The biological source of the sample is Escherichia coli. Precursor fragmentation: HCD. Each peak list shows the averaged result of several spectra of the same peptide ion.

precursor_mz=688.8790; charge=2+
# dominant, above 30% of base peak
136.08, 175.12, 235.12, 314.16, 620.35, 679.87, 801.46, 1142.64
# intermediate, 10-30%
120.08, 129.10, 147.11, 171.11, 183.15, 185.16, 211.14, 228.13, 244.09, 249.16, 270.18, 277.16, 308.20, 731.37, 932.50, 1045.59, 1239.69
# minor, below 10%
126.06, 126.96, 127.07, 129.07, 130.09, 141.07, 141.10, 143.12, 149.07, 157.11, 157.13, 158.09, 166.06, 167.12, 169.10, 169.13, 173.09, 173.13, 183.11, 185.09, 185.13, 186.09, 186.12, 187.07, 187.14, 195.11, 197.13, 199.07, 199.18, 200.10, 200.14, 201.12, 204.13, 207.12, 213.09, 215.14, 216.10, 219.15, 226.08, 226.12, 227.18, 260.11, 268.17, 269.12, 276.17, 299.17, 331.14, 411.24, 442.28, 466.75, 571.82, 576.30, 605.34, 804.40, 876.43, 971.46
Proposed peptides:
#1 HPPLMPVYPVAR (very strong)
Monoisotopic mass: 1375.7435 Da | Matched intensity: 63% | Bonds covered: 8 of 11 | From protein: Stringent starvation protein A (sspA, P0ACA3) | Protein's organism: Escherichia coli | Residues the ladder does not order: P6-V7, P9-A11
Fragment annotation: immonium Y at 136.08, internal-VA-CO at 143.12, y1-H2O at 157.11, y1-NH3 at 158.09, internal-PP-CO at 167.12, internal-PV-CO at 169.13, internal-VA at 171.11, y1 at 175.12, internal-PL-CO at 183.15, internal-PP at 195.11, internal-PV at 197.13, a2 at 207.12, internal-PL at 211.14, b2 at 235.12, internal-PVA at 268.17, internal-PPL at 308.20, b3-H2O at 314.16, y4 at 442.28, y8^2 at 466.75, y10^2 at 571.82, b5 at 576.30, y5 at 605.34, y11^2 at 620.35, parent-H2O^2 at 679.87, y7 at 801.46, y8 at 932.50, y9 at 1045.59, y10 at 1142.64, y11 at 1239.69